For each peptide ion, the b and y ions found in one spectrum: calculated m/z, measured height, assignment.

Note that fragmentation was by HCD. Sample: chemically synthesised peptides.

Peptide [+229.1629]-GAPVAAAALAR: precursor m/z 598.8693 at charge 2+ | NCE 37
175.119 59 y1
246.156 5 y2
287.192 30 b1
358.229 61 b2
359.240 8 y3
420.259 6 y9²⁺
430.277 4 y4
455.282 4 b3
501.314 5 y5
554.350 19 b4
572.352 8 y6
625.387 38 b5
643.389 14 y7
696.424 29 b6
742.457 7 y8
767.461 30 b7
838.498 53 b8
839.510 100 y9
910.547 16 y10
951.582 18 b9
1022.620 14 b10

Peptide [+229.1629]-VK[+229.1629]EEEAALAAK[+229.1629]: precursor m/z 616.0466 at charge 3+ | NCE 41
329.239 20 b1
343.752 7 b2²⁺
376.276 51 y1
408.273 21 b3²⁺
447.313 54 y2
472.794 40 b4²⁺
518.350 75 y3
537.316 88 b5²⁺
572.834 100 b6²⁺
608.353 89 b7²⁺
631.434 33 y4
664.895 26 b8²⁺
700.414 11 b9²⁺
702.471 22 y5
735.932 4 b10²⁺
759.451 10 y10²⁺
773.508 19 y6
944.582 7 b4
1031.593 9 y8
1073.624 30 b5
1144.661 18 b6
1160.636 5 y9
1215.698 17 b7
1399.820 4 b9

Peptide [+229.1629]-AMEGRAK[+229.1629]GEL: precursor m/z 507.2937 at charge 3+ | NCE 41
132.102 19 y1
301.207 76 b1
387.710 30 b5²⁺
432.248 94 b2
451.785 11 y6²⁺
480.295 94 y7²⁺
544.817 11 y8²⁺
561.290 100 b3
610.337 22 y9²⁺
618.312 43 b4
675.424 21 y4
746.461 35 y5
774.413 3 b5
845.450 17 b6
959.584 2 y7

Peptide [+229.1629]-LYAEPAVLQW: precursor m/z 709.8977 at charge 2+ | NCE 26
205.097 4 y1
333.156 15 y2
343.254 2 b1
446.240 6 y3
506.318 2 b2
577.355 3 b3
706.397 48 b4
713.398 3 y6
803.450 2 b5
874.487 71 b6
973.556 100 b7
1086.640 56 b8
1214.698 10 b9

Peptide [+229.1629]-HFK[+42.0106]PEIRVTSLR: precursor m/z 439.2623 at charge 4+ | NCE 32
175.119 5 y1
184.118 2 b1²⁺
342.705 8 b3²⁺
357.549 7 y9³⁺
366.230 1 y6²⁺
367.229 19 b1
375.235 1 y3
414.251 2 y10³⁺
422.772 27 y7²⁺
455.753 2 b5²⁺
463.273 1 y11³⁺
476.283 2 y4
487.293 6 y8²⁺
514.298 10 b2
527.310 5 b11³⁺
535.819 100 y9²⁺
575.351 3 y5
620.872 9 y10²⁺
684.403 5 b3
694.406 3 y11²⁺

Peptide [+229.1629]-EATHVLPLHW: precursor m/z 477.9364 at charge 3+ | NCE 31
205.097 10 y1
276.650 2 y4²⁺
334.682 100 b4²⁺
342.156 40 y2
359.213 4 b1
384.216 57 b5²⁺
430.250 11 b2
440.758 49 b6²⁺
451.256 3 y7²⁺
455.240 5 y3
489.285 19 b7²⁺
531.298 67 b3
545.827 15 b8²⁺
552.293 31 y4
614.356 2 b9²⁺
665.377 23 y5
668.357 51 b4
764.445 7 y6
767.425 19 b5
880.509 28 b6
1090.646 5 b8

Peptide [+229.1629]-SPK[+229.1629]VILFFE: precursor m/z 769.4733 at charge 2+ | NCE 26
295.129 9 y2
317.202 12 b1
435.794 7 b4²⁺
442.197 3 y3
492.336 28 b5²⁺
548.878 58 b6²⁺
555.281 2 y4
611.376 2 y8²⁺
622.413 100 b7²⁺
695.947 76 b8²⁺
870.581 2 b4
983.665 4 b5
1096.749 5 b6
1221.745 7 y8
1243.818 3 b7

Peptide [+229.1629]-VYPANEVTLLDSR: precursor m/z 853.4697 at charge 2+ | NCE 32
175.119 10 y1
262.151 100 y2
329.239 63 b1
377.178 4 y3
490.262 2 y4
492.302 53 b2
589.355 2 b3
603.346 2 y5
607.822 2 y11²⁺
660.392 6 b4
689.354 4 y12²⁺
704.394 5 y6
774.435 6 b5
803.462 9 y7
903.477 16 b6
932.505 4 y8
1002.546 8 b7
1046.548 5 y9
1103.593 8 b8
1117.585 7 y10
1214.638 54 y11
1216.677 5 b9
1329.762 3 b10
1377.701 33 y12
1444.788 21 b11

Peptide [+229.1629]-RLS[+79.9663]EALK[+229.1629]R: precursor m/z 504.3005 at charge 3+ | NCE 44
175.119 100 y1
193.639 24 b1²⁺
250.181 5 b2²⁺
266.692 4 y2²⁺
323.234 8 y3²⁺
358.753 81 y4²⁺
386.271 36 b1
423.274 8 y5²⁺
499.355 13 b2
716.498 3 y4

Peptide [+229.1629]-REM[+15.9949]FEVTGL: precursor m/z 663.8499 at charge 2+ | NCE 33
132.102 24 y1
189.123 57 y2
290.171 56 y3
386.271 7 b1
389.239 6 y4
405.212 5 b4²⁺
469.734 100 b5²⁺
515.314 9 b2
519.268 67 b6²⁺
569.792 71 b7²⁺
598.303 44 b8²⁺
662.349 2 b3
938.460 13 b5
1037.529 12 b6
1138.576 4 b7
1195.598 3 b8

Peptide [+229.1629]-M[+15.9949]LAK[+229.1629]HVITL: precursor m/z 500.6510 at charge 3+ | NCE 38
233.150 16 y2
346.234 1 y3
377.206 3 b1
459.796 52 b4²⁺
490.290 5 b2
528.325 100 b5²⁺
561.327 1 b3
577.860 17 b6²⁺
634.402 3 b7²⁺

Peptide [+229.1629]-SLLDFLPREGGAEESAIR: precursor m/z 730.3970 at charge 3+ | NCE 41
175.119 64 y1
288.203 5 y2
317.202 25 b1
359.240 5 y3
430.286 25 b2
446.272 25 y4
543.370 14 b3
575.315 12 y5
636.321 13 y12²⁺
658.397 100 b4
692.863 2 y13²⁺
704.357 3 y6
707.898 1 b11²⁺
743.417 6 b12²⁺
766.397 44 y14²⁺
775.394 2 y7
805.466 25 b5
807.938 10 b13²⁺
823.910 3 y15²⁺
832.416 4 y8
872.459 8 b14²⁺
880.452 2 y16²⁺
889.437 15 y9
915.975 8 b15²⁺
918.550 9 b6
936.994 2 y17²⁺
951.494 3 b16²⁺
1008.036 3 b17²⁺